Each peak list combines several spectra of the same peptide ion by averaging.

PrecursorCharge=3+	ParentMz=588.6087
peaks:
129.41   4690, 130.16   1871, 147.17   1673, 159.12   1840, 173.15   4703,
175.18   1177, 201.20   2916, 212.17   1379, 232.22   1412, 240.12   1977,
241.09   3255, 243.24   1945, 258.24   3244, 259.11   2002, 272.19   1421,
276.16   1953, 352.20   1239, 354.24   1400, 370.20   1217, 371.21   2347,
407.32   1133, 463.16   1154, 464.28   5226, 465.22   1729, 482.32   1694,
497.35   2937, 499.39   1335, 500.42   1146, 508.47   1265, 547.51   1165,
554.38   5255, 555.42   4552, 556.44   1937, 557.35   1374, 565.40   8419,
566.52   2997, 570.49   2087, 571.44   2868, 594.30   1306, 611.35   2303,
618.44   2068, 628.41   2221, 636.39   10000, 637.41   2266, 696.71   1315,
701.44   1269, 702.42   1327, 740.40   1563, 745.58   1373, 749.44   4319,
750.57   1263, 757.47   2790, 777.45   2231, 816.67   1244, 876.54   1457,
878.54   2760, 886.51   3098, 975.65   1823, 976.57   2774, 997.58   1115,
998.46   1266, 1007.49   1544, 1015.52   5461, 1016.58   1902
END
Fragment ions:
147.17,y(1) +K
276.16,y(2) +E
407.32,y(3) +M
464.28,y(4) +G
565.40,y(5) +T
636.39,y(6) +A
749.44,y(7) +L
878.54,y(8) +E
1007.49,y(9) +E
243.24,b(2) +KN
371.21,b(3) +Q
499.39,b(4) +Q
628.41,b(5) +E
757.47,b(6) +E
886.51,b(7) +E
1015.52,b(8) +E
508.47,b(8) 2+
258.24,y(2)-H2O
354.24,b(3)-NH3
482.32,b(4)-NH3
611.35,b(5)-NH3
740.40,b(6)-NH3
465.22,y(4) iso1
566.52,y(5) iso1
637.41,y(6) iso1
750.57,y(7) iso1
1016.58,b(8) iso1
Assignment: KNQQEEEELATGMEK
Confidence in the match: confident
Other contenders: -
Molecular formula: C71H118N20O30S
Monoisotopic mass: 1762.8043 Da
Matched intensity: 51%
Backbone bonds with an ion: 13 of 14
Stretches of unproven order: K1-N2

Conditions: Source organism: Zea mays. Precursor fragmentation: HCD. The fragment scans are low resolution (about ±0.5 m/z).